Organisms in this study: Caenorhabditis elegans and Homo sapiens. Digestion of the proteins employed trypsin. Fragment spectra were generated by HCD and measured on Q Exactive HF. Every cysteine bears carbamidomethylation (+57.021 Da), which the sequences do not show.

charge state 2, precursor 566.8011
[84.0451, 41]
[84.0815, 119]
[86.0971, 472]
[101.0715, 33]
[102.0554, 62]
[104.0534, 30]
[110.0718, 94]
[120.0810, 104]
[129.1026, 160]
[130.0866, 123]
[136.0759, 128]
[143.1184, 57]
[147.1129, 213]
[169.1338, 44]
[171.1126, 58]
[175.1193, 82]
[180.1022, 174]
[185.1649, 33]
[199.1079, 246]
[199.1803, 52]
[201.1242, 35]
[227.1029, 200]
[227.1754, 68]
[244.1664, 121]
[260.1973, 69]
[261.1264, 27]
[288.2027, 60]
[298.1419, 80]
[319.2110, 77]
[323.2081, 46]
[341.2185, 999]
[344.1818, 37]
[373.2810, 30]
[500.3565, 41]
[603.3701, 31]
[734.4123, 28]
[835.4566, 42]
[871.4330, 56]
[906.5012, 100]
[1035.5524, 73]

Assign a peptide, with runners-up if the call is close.
PEATMTELLK, 99%

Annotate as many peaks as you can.
84.0451: imm(E-H2O) | 84.0815: imm(K-NH3) | 86.0971: imm(L/I) | 102.0554: imm(E) | 104.0534: imm(M) | 129.1026: y1-H2O | 130.0866: y1-NH3 | 147.1129: y1 | 199.1079: a2 | 227.1029: b2 | 260.1973: y2 | 298.1419: b3 | 344.1818: TEL internal | 373.2810: y3 | 603.3701: y5 | 734.4123: y6 | 835.4566: y7 | 906.5012: y8 | 1035.5524: y9

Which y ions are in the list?
y1, y2, y3, y5, y6, y7, y8 and y9.